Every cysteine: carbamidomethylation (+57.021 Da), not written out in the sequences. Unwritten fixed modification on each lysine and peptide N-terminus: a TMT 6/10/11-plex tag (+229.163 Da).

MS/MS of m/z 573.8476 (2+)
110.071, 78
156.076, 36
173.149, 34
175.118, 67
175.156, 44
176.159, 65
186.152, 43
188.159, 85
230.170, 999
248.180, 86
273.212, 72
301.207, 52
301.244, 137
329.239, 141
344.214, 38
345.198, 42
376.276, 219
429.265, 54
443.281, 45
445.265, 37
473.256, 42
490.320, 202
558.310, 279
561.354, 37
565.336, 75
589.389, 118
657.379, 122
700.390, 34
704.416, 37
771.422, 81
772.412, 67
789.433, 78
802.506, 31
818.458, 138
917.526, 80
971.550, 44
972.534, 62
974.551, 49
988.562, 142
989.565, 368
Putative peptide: AADAVNK
Confidence: tentative
Explained peaks: 376.276 is y1, 490.320 is y2, 589.389 is y3, 301.207 is b1, 558.310 is b4, 657.379 is b5, 771.422 is b6, 273.212 is a1, 565.336 is precursor-NH3^2+, 230.170 is cleaved tag

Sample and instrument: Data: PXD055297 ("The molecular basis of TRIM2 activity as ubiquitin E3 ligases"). The study's record names Homo sapiens and Mus musculus. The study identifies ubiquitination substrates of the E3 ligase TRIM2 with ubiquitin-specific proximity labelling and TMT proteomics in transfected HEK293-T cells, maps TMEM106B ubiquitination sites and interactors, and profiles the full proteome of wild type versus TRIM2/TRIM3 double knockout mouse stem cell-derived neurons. The sample: method: TMT isobaric labelling, high pH reversed-phase fractionation, nanoLC-MS/MS DDA; fraction: fraction 10. Cleaved with trypsin. Fragmented using HCD.